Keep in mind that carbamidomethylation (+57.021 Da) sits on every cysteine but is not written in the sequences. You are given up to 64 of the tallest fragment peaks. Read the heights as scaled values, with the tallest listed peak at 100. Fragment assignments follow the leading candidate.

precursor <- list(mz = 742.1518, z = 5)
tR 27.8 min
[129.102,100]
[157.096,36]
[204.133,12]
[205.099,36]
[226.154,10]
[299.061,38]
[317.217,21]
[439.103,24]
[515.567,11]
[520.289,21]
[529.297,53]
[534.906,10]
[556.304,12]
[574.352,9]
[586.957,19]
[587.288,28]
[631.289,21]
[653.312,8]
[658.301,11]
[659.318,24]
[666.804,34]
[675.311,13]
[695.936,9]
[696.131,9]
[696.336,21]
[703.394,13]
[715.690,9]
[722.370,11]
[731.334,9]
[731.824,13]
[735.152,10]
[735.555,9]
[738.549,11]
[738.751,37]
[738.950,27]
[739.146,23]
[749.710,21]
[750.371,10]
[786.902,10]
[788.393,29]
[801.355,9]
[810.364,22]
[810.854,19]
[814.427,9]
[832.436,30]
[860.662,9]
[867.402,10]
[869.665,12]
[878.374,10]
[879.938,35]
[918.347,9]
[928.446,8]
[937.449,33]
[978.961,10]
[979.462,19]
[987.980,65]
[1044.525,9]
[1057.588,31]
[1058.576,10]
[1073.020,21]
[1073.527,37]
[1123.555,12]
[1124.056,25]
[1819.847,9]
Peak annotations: 204.133 is y2 | 317.217 is y3 | 574.352 is y5 | 703.394 is y6 | 832.436 is y7 | 1057.588 is y9 | 529.297 is y9 2+ | 786.902 is y13 2+ | 879.938 is y15 2+ | 586.957 is y15 3+ | 937.449 is y16 2+ | 987.980 is y17 2+ | 1044.525 is y18 2+ | 1073.020 is y19 2+ | 715.690 is y19 3+ | 1123.555 is y20 2+ | 675.311 is b6 | 788.393 is b7 | 631.289 is b11 2+ | 666.804 is b12 2+ | 731.334 is b13 2+ | 810.364 is b15 2+ | 129.102 is y1-H2O | 814.427 is y7-H2O | 520.289 is y9-H2O 2+ | 928.446 is y16-H2O 2+ | 978.961 is y17-H2O 2+ | 979.462 is y17-NH3 2+ | 658.301 is b12-NH3 2+ | 801.355 is b15-H2O 2+ | 205.099 is a2 | 738.549 is precursor-H2O 5+ | 738.751 is precursor-NH3 5+ | 226.154 is internal-PK | 587.288 is y15 3+ iso1 | 738.950 is precursor-NH3 5+ iso1 | 739.146 is precursor-NH3 5+ iso2 | 1073.527 is y19 2+ iso1 | 1124.056 is y20 2+ iso1
Top hit: TMKDQALKDDDAETGLTDGEEKEEPKEEEKLGK 99%
PTMs: none | Formula: C153H252N40O64S | Theoretical neutral mass: 3705.7415 Da | Share of listed intensity explained: 72% | Observed mass: 3705.723 Da | Order taken from the database: T1-A6, K8-D11, G19-E20, E21-E24, P25-K26, E29-K30, G32-K33

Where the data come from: The sample is from Homo sapiens. The digest was prepared with trypsin. Precursors were fragmented using HCD.